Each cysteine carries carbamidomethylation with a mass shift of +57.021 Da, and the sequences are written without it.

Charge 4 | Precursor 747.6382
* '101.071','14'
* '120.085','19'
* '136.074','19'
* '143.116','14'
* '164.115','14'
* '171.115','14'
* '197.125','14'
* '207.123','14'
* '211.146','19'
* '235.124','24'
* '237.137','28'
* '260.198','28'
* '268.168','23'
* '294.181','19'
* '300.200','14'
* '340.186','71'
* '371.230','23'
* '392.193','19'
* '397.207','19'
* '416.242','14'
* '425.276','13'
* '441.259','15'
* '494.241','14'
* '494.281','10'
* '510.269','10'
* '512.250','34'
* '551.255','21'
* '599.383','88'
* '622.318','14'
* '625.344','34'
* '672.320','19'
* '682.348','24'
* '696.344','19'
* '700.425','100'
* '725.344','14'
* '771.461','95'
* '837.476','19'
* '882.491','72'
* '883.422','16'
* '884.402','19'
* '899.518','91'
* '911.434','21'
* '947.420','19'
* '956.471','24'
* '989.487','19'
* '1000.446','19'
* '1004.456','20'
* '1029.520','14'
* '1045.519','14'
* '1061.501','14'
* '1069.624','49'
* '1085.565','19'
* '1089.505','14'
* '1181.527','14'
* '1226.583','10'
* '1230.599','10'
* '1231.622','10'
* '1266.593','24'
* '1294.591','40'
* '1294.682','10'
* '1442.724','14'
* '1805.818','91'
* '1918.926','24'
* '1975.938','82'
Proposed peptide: VHM[+15.9949]SDM[+15.9949]TLPHLPGLEDLGIQATPLELK - 0.90
Mods: oxidation on M3 and oxidation on M6; Calculated monoisotopic mass: 2986.5144 Da; Error: +3.1 ppm; Share of listed intensity explained: 58%; Bonds covered: 11 of 26; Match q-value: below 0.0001; Measured neutral mass: 2986.524 Da; Order taken from the database: V1-H2, M3-H10, P12-D16, P23-E25, L26-K27
Interpreted peaks: 260.198 = y2; 599.383 = y5; 700.425 = y6; 771.461 = y7; 899.518 = y8; 1069.624 = y10; 237.137 = b2; 1181.527 = b10; 1294.591 = b11; 1805.818 = b16; 1918.926 = b17; 1975.938 = b18; 371.230 = y3-H2O; 882.491 = y8-NH3; 441.259 = y8-H2O++; 1230.599 = b11-CH4SO; 1266.593 = a11; 211.146 = internal LP; 268.168 = internal LPG; 340.186 = internal PLE; 397.207 = internal PGLE; 101.071 = imm(Q)

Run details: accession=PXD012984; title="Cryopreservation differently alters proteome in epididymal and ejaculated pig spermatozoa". Sample from Sus scrofa domesticus. Conditions of this sample: material: spermatozoa. Digestion was done with trypsin. Spectra were acquired on TripleTOF 5600.